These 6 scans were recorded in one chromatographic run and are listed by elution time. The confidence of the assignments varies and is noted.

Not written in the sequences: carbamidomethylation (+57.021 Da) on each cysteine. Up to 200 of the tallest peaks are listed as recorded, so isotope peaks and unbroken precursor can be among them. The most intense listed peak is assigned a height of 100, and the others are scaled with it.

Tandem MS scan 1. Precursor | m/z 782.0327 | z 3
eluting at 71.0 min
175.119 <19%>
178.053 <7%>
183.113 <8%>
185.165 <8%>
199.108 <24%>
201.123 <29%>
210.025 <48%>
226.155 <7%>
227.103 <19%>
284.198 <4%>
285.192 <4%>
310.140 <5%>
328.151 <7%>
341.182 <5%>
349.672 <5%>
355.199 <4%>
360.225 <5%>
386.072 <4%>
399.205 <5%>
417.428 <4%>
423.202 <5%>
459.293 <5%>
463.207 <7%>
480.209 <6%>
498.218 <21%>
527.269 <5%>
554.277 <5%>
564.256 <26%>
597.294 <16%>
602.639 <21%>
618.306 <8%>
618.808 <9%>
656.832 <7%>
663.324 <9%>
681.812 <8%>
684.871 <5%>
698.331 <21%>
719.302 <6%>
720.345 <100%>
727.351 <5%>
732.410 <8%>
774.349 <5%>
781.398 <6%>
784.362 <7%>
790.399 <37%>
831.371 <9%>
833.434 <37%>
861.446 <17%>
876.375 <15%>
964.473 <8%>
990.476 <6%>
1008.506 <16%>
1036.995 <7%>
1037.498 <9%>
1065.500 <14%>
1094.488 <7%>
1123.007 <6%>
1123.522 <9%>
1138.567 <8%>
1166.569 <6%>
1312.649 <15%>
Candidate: VGN[Deamidated]GGTYRGPTSMTMLGVTCQR, probability 90%
Formula: C95H158N30O33S3 | Mass error: -0.3 ppm | Taxon: Salmo salar
Peaks accounted for: [(175.119, "y1"), (423.202, "b9-H2O++"), (463.207, "y3"), (564.256, "y4"), (663.324, "y5"), (681.812, "b14-H2O++"), (720.345, "y6"), (833.434, "y7"), (964.473, "y8"), (1036.995, "y19++"), (1037.498, "y19++ 13C"), (1065.500, "y9"), (1094.488, "y20++"), (1123.007, "y21++")]

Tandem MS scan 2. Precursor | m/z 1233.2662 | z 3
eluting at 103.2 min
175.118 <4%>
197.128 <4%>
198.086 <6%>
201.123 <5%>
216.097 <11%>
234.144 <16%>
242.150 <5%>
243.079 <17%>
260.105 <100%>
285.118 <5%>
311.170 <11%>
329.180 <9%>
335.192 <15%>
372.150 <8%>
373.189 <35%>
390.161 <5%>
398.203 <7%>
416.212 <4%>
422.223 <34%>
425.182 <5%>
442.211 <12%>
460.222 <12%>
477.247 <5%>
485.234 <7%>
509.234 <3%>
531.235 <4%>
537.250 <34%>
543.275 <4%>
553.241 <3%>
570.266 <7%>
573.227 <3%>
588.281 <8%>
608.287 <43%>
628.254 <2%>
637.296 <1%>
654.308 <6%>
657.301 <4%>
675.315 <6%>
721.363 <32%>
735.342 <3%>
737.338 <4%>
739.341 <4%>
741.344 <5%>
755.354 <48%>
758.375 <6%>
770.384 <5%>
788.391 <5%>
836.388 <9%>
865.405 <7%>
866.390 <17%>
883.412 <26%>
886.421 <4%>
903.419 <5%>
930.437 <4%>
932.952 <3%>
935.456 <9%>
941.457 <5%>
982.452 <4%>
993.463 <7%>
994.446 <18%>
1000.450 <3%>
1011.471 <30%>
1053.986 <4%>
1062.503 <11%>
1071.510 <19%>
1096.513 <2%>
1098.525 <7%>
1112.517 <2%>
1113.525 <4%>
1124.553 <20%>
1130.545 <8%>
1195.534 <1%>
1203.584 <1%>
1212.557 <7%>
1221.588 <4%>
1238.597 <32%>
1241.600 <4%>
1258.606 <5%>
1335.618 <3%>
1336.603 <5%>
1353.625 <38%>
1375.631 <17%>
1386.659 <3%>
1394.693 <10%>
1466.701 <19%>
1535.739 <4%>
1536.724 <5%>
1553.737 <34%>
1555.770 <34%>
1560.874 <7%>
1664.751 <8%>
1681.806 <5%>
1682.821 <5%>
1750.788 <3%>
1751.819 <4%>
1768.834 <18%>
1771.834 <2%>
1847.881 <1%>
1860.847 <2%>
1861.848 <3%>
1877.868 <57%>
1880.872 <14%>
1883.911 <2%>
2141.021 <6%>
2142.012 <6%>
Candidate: not identified

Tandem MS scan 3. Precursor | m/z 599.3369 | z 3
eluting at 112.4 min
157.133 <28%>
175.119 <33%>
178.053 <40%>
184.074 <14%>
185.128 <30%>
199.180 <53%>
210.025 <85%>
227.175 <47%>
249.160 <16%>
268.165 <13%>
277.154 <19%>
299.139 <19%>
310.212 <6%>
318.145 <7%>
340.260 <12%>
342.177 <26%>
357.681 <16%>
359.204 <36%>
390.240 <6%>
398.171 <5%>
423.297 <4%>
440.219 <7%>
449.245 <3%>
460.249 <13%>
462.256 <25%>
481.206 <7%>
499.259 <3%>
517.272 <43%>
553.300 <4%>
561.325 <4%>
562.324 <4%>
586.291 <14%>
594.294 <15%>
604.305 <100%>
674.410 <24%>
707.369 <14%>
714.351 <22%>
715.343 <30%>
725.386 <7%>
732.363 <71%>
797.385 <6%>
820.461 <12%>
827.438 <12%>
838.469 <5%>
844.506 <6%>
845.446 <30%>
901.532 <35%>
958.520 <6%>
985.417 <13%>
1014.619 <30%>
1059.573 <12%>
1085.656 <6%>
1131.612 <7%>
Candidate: VVALM[Oxidation]TVDLLRHQQ[Deamidated]R, probability 15%; VVALM[Oxidation]TVDLLRHQ[Deamidated]QR, probability 10%
Peaks accounted for, assuming the first: [(175.119, "y1"), (707.369, "y11++"), (725.386, "y5"), (827.438, "b8-H2O"), (838.469, "y6"), (845.446, "b8"), (958.520, "b9")]

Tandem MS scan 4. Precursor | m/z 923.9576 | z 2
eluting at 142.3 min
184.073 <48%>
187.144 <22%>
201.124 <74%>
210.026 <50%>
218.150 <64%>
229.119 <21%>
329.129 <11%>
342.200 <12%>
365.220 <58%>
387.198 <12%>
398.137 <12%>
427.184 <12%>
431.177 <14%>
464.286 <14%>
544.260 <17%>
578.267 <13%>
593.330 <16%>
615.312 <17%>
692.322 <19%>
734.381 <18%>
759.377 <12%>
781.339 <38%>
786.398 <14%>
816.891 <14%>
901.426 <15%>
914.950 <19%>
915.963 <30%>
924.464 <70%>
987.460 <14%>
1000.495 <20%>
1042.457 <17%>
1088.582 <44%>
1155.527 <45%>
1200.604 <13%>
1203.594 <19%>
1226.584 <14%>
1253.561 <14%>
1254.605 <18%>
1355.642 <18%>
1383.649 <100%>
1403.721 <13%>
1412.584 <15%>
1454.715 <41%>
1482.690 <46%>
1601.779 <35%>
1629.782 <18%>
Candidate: LTDNSLDNFLVEVFAK, carrying a sodium ion in place of a proton (+21.982 Da) at an undetermined site, probability 90%
Taxon: Salmo salar
Peaks accounted for: [(187.144, "a2"), (201.124, "y2-NH3"), (218.150, "y2"), (229.119, "internal-VE"), (342.200, "internal-LVE"), (365.220, "y3"), (427.184, "b4-NH3"), (464.286, "y4"), (593.330, "y5"), (759.377, "y13++"), (781.339, "b7"), (816.891, "y14++"), (914.950, "parent-H2O++"), (1042.457, "b9"), (1155.527, "b10"), (1203.594, "y10"), (1254.605, "b11"), (1355.642, "a12"), (1383.649, "b12"), (1403.721, "y12"), (1454.715, "a13"), (1482.690, "b13"), (1601.779, "a14"), (1629.782, "b14")]

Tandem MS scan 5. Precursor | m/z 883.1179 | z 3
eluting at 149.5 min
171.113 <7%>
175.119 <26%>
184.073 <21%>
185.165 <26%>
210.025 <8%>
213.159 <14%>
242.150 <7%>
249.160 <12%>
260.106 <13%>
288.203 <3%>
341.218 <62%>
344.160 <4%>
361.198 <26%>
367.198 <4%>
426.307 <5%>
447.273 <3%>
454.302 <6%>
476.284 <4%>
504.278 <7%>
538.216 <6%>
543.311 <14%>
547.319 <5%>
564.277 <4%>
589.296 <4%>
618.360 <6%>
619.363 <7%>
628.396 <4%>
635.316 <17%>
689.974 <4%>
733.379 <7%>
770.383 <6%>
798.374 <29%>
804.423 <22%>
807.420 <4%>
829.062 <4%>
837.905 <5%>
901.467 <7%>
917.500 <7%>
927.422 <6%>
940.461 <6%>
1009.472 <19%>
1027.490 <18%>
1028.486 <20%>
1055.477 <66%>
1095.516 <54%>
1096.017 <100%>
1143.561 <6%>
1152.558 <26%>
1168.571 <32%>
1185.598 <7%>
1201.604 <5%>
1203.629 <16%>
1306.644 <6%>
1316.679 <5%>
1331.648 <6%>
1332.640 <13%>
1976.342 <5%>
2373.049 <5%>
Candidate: LVQLPTTTDSFLYLGAEYMS[Formyl]TIR, probability 75%; LVQLPTTTDSFLYLGAEYMST[Formyl]IR, probability 10%
Peaks accounted for, assuming the first: [(175.119, "y1"), (185.165, "a2"), (213.159, "b2"), (242.150, "internal-LGA"), (288.203, "y2"), (341.218, "b3"), (426.307, "a4"), (454.302, "b4"), (504.278, "y4"), (635.316, "y5"), (798.374, "y6"), (927.422, "y7"), (1055.477, "y9"), (1168.571, "y10"), (1203.629, "b11")]

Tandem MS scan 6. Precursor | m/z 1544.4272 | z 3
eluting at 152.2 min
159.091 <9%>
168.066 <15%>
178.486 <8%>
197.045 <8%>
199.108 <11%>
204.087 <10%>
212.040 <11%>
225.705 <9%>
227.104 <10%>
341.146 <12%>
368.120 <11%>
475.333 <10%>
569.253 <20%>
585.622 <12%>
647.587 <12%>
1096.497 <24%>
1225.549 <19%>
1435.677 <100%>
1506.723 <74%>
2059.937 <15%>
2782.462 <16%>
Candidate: FTPENIDPFLCTHVIYSLATINSFNQVAPIEWNDETLYR via the M+3 peak, probability 50%
Peaks accounted for: [(159.091, "Imm-W"), (199.108, "internal-TP"), (227.104, "internal-PE"), (341.146, "internal-PEN"), (569.253, "internal-PENID"), (1096.497, "y8"), (1225.549, "y9"), (1435.677, "b12"), (1506.723, "y12")]

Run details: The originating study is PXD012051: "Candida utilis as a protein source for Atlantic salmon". The sample is from Salmo salar. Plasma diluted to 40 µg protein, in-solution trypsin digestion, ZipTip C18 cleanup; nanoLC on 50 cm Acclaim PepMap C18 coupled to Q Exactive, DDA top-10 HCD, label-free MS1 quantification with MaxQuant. Recorded for this sample: material: blood plasma. The sample was digested using trypsin. Spectra were acquired on Q Exactive.